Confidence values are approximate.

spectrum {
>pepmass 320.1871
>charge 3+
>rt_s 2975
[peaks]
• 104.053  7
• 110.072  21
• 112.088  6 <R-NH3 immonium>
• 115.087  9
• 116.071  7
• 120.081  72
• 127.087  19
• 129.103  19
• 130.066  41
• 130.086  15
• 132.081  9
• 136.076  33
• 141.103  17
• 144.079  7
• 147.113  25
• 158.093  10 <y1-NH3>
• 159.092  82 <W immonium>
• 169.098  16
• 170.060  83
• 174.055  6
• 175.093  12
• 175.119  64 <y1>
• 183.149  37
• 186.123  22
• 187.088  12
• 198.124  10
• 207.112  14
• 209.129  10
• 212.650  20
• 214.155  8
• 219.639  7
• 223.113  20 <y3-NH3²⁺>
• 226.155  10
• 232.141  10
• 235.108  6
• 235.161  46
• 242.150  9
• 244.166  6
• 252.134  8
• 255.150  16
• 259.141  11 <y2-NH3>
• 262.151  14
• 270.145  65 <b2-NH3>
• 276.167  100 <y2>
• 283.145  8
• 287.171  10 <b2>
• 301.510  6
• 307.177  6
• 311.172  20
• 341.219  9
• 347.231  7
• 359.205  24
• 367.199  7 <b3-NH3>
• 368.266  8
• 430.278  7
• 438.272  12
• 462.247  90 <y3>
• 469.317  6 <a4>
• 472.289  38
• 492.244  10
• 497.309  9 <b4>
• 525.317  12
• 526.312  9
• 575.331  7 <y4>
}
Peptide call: TK(cam)PIWTR
Confidence: 35%
Competing matches: TK(cam)PLWTR - 35%

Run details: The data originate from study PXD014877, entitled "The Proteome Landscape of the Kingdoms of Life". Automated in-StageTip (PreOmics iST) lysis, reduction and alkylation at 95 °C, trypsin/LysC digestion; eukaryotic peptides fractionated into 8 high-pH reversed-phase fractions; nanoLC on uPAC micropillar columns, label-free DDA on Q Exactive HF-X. Enzymatic digestion was performed using trypsin. Fragmentation: HCD.